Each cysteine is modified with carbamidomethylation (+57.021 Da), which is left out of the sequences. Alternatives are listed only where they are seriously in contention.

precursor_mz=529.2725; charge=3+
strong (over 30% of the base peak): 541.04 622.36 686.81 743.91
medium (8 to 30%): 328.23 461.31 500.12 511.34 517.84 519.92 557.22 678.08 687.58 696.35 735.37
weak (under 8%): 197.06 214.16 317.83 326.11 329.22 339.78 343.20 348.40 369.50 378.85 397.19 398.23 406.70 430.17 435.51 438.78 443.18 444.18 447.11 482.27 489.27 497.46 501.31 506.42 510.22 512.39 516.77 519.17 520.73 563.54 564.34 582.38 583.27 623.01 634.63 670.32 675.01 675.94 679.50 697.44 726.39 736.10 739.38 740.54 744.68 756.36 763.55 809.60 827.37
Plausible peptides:
1. VNEYGFIEAPYRK - 0.99
PTMs: none | Error: +1.3 ppm | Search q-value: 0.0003 | Protein match: DNA-directed RNA polymerase subunit beta (rpoB, A0A1F2PEM3) | Taxon: Acetobacterium wieringae | Precursor neutral mass: 1584.796 Da | Residues whose order the peaks leave open: G5-I7, E8-K13
Peak annotations: [(214.16, "b2+"), (343.20, "b3+"), (541.04, "y9++"), (622.36, "y10++"), (678.08, "y11-H2O++"), (686.81, "y11++"), (743.91, "y12++"), (763.55, "y6+")]

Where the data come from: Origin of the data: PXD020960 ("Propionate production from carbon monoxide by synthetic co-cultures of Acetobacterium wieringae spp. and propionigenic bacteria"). Species listed for the study: Acetobacterium wieringae and Anaerotignum neopropionicum DSM 3847. Sample details: strain: Acetobacterium wieringae strain JM + Anaerotignum neopropionicum DSM 3847; material: cell pellet; treatment: carbon monoxide with 20 mM acetate; medium: basal medium with 1 mM formate, 0.1 g/L yeast extract, 20 mM acetate, CO/N2/CO2 (50:30:20) headspace; time: day 4; extract: SDS lysate, in-gel trypsin digest; fraction: gel slice 1. Digestion protease: trypsin. MS/MS on LTQ Orbitrap, fragmentation by CID. Expect fragment mass errors of up to 0.5 m/z.